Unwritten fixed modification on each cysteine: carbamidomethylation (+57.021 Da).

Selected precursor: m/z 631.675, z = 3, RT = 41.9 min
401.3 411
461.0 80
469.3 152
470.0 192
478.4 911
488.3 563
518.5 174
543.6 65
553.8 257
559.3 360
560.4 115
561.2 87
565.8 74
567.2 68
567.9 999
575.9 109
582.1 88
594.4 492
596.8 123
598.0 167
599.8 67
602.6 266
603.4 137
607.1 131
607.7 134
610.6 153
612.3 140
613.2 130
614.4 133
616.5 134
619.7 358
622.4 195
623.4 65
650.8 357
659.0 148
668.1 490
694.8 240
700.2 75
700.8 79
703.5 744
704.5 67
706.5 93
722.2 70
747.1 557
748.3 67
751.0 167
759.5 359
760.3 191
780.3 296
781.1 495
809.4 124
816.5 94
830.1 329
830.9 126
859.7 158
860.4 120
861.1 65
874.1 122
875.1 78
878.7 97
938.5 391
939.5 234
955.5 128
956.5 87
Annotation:
- y3+ +PER, 401.3
- y4+ +S, 488.3
- y5+ +A, 559.3
- y7+ +EA, 759.5
- y9+ +PV, 955.5
- y12++ +ESE, 650.8
- y16+++, 594.4
- b7+, 809.4
- b8+ +E, 938.5
- b8++, 470.0
- b9++ +P, 518.5
- b10++ +V, 567.9
- b12++ +EA, 668.1
- b13++ +A, 703.5
- b14++ +S, 747.1
- y6-H2O+, 612.3
- b8-H2O++, 461.0
- y9++ or b4-H2O+, 478.4
- y5+ isotope, 560.4
- y7+ isotope, 760.3
- b8+ isotope, 939.5
- y9+ isotope, 956.5
Match: LLRLPESEPVEAASPER
Reliability: 99%
PTMs: none | Formula: C82H137N23O28 | Monoisotopic mass: 1892.0003 Da | Cleavages seen: 9 of 16 | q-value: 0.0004 | Organism: Mus musculus | Precursor neutral mass: 1892.003 Da | Residues whose order the peaks leave open: L2-P5, E6-S7, E11-A12, P15-R17

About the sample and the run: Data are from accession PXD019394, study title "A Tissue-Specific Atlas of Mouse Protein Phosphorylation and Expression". Organism(s): Mus musculus. Recorded for this sample: run type: fraction series; material: testis; extract: phosphopeptides, SCX-IMAC enrichment; fraction: 11. The protease here was trypsin. Acquisition: CID on LTQ Orbitrap. The fragment scans are low resolution (about ±0.5 m/z).